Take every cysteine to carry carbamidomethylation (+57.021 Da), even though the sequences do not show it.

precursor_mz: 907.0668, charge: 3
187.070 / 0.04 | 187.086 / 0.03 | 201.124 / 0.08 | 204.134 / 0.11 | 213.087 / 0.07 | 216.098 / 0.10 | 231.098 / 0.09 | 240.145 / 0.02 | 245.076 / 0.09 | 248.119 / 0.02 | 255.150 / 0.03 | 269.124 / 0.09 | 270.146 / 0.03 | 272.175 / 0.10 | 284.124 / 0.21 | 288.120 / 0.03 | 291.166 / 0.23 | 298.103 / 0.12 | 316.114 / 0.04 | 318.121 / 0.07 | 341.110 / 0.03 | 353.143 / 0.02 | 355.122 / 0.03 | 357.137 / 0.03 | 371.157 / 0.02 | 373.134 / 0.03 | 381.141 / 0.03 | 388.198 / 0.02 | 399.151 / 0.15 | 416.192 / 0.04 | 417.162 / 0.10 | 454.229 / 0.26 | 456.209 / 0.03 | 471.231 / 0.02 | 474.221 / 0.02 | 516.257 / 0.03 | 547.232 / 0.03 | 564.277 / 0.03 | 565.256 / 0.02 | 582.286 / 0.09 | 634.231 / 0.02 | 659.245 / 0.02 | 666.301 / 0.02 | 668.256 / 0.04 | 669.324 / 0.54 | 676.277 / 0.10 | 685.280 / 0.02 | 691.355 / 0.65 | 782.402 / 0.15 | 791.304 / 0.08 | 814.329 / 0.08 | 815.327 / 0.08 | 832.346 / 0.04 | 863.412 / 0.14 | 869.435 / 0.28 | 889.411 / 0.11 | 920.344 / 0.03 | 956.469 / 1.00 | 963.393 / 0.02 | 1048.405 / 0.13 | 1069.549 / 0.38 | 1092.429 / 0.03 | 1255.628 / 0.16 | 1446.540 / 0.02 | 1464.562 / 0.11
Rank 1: EGETPGNFMEDEQWLSSISQYSGK
Posterior probability: 99%
Intensity explained: 71% | Bonds covered: 17 of 23 | Protein's organism: Homo sapiens | Precursor neutral mass: 2718.179 Da
Fragment ions:
- 204.134: y(2)+ +GK
- 291.166: y(3)+ +S
- 454.229: y(4)+ +Y
- 582.286: y(5)+ +Q
- 669.324: y(6)+ +S
- 782.402: y(7)+ +I
- 869.435: y(8)+ +S
- 956.469: y(9)+ +S
- 1069.549: y(10)+ +L
- 1255.628: y(11)+ +W
- 187.070: b(2)+ +EG
- 316.114: b(3)+ +E
- 417.162: b(4)+ +T
- 685.280: b(7)+ +PGN
- 832.346: b(8)+ +F
- 963.393: b(9)+ +M
- 1092.429: b(10)+ +E
- 1464.562: b(13)+ +DEQ
- 564.277: y(5)-H2O+
- 565.256: y(5)-NH3+
- 298.103: b(3)-H2O+
- 399.151: b(4)-H2O+
- 668.256: b(7)-NH3+
- 814.329: b(8)-H2O+
- 815.327: b(8)-NH3+
- 1446.540: b(13)-H2O+
- 288.120: a(3)+
- 201.124: int LS
- 213.087: int ET-H2O
- 216.098: int SQ
- 231.098: int ET
- 245.076: int ED
- 269.124: int PGN
- 355.122: int DEQ-H2O
- 373.134: int DEQ
- 416.192: int PGNF
- 547.232: int PGNFM
- 676.277: int PGNFME

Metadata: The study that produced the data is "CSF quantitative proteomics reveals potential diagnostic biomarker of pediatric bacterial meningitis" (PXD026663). Organism(s): Homo sapiens. The sample: material: cerebrospinal fluid. Digest: trypsin. MS used: Q Exactive. The peak lists were processed by MaxQuant, which moves fragments of known charge to their 1+ m/z.